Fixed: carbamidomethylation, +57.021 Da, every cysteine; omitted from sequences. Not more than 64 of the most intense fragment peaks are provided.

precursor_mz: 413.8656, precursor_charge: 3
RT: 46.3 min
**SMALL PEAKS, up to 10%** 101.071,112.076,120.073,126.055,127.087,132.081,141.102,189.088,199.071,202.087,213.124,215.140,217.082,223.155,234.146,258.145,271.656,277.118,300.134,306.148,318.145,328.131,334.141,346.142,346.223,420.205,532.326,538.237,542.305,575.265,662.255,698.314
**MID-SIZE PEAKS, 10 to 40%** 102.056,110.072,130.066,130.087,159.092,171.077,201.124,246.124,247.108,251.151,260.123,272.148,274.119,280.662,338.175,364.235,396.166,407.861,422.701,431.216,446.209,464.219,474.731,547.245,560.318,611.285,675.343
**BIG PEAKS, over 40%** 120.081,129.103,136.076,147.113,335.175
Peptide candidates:
#1 QYSWDQREK, 99%
Modifications: none
Monoisotopic mass: 1238.5680 Da
Error: +5.6 ppm
Bond coverage: 5 of 8
Taxon: Homo sapiens
Observed mass: 1238.575 Da
Residues the ladder does not order: Q1-Y2, Q6-E8
Matched peaks:
mz,ion
147.11,y1 +K
560.32,y4 +QRE
280.66,y4++
675.34,y5 +D
338.18,y5++
431.22,y6++ +W
474.73,y7++ +S
547.25,b8++
129.10,y1-H2O
130.09,y1-NH3
258.15,y2-H2O
130.07,y2-NH3++
542.31,y4-H2O
271.66,y4-H2O++
272.15,y4-NH3++
422.70,y6-NH3++
274.12,b2-H2O
662.26,b5-H2O
538.24,b8-H2O++
101.07,a1
407.86,parent-H2O+++
102.06,imm E
136.08,imm Y
159.09,imm W

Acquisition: The sample was sourced from Homo sapiens. Proteins were cut into peptides with trypsin. Peptide fragmentation: HCD.